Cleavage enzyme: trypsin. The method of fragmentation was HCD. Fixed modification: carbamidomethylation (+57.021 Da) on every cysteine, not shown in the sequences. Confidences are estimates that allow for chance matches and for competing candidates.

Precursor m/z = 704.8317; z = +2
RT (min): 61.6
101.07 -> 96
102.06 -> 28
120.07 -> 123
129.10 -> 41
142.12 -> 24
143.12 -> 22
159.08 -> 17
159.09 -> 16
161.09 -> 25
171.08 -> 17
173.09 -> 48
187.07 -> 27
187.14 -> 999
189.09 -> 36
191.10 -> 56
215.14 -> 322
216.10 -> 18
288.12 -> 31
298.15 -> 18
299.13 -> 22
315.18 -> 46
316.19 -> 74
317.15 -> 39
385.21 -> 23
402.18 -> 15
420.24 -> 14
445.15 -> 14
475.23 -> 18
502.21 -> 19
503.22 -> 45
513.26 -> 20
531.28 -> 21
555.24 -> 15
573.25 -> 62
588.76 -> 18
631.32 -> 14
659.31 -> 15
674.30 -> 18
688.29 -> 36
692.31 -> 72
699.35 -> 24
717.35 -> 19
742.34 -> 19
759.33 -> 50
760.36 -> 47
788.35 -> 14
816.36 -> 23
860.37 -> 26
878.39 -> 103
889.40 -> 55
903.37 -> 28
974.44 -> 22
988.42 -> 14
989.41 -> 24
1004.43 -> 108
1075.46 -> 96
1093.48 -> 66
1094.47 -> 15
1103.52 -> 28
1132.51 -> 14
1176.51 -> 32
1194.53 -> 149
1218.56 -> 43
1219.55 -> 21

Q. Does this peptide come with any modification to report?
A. No, nothing to report.

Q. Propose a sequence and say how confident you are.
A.
1. TITSQWKEEDAT - 99%

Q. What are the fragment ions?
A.
mz,ion
187.14,a(2)+
215.14,b(2)+
1194.53,y(10)+
120.07,y(1)+
878.39,y(7)+
1075.46,y(9)-H2O+
101.07,imm(Q)
316.19,b(3)+
692.31,y(6)+
1093.48,y(9)+
191.10,y(2)+
173.09,y(2)-H2O+
315.18,int(WK)
503.22,int(TSQW)
1218.56,b(10)+
317.15,int(TSQ)
189.09,int(TS)
1176.51,y(10)-H2O+
288.12,y(3)-H2O+
102.06,y(1)-H2O+
187.07,int(DA)
860.37,y(7)-H2O+
161.09,int(TS-CO)
699.35,b(6)-H2O+
989.41,y(8)-NH3+
385.21,b(4)-H2O+
299.13,int(TSQ-H2O)
531.28,b(5)+
513.26,b(5)-H2O+
502.21,int(KEED)
717.35,b(6)+
674.30,y(6)-H2O+
216.10,int(SQ)
588.76,y(10)-H2O++
171.08,int(TS-H2O)
159.08,int(DA-CO)
159.09,imm(W)
402.18,int(SQW)
445.15,int(EEDA)

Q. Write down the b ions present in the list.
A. b2, b3, b5, b6 and b10.

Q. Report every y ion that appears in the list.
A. y1, y2, y6, y7, y9 and y10.